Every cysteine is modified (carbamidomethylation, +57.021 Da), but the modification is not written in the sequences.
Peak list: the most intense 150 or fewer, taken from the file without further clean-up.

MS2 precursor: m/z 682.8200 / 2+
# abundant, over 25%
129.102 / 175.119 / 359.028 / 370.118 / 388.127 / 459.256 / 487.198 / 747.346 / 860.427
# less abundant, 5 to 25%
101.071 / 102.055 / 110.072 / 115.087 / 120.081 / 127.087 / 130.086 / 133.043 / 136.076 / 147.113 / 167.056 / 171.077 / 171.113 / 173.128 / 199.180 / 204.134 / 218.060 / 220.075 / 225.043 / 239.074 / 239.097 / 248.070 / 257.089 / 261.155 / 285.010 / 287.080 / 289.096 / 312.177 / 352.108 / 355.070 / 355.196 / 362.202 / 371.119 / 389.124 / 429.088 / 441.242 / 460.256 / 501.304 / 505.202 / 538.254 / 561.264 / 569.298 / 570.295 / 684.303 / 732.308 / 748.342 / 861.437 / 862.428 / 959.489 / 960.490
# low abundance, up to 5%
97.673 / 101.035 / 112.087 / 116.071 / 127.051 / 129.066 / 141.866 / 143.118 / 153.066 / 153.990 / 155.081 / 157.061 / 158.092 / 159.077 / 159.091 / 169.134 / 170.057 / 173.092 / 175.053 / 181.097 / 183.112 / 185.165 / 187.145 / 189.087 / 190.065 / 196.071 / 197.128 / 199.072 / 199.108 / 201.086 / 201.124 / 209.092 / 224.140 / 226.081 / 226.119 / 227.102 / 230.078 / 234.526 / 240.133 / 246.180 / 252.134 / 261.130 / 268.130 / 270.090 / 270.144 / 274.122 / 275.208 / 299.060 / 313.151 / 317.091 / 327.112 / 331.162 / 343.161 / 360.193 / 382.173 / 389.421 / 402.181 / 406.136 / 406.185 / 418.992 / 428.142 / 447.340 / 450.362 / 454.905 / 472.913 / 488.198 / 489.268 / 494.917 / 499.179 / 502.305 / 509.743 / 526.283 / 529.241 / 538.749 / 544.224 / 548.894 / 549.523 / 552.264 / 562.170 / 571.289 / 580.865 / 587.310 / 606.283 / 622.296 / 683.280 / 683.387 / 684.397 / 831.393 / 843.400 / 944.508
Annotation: 101.07 = imm Q, 129.10 = y1-H2O, 130.09 = y1-NH3, 133.04 = imm C(cam), 147.11 = y1, 190.07 = a2, 204.13 = y2, 218.06 = b2, 261.16 = y3, 287.08 = b3-H2O, 313.15 = int. PTGG, 362.20 = y4, 388.13 = b4-H2O, 402.18 = int. LCQ, 406.14 = b4, 441.24 = y5-H2O, 459.26 = y5, 460.26 = y5 isotope, 487.20 = b5-H2O, 488.20 = b5-H2O isotope, 505.20 = b5, 569.30 = y6-H2O, 570.30 = y6-NH3, 587.31 = y6, 747.35 = y7, 843.40 = y8-NH3, 860.43 = y8, 861.44 = y8 isotope, 959.49 = y9, 960.49 = y9 isotope
Proposed peptides:
- GCSTVLCQPTGGK - secure
Modified residues: only the fixed ones
Formula: C54H93N17O20S2
Share of listed intensity explained: 43%
Bonds covered: 10 of 12
Measured neutral mass: 1363.625 Da

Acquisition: The material is from Homo sapiens. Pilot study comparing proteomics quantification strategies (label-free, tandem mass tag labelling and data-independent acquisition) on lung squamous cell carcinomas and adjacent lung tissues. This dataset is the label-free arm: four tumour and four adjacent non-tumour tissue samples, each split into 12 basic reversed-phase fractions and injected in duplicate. Experimental condition: material: lung tissue; clinical group: lung squamous cell carcinoma tumor; method: label-free LC-MS/MS, Q Exactive, basic reversed-phase fractionation; fraction: bRPLC fraction 11. Fragmentation by HCD.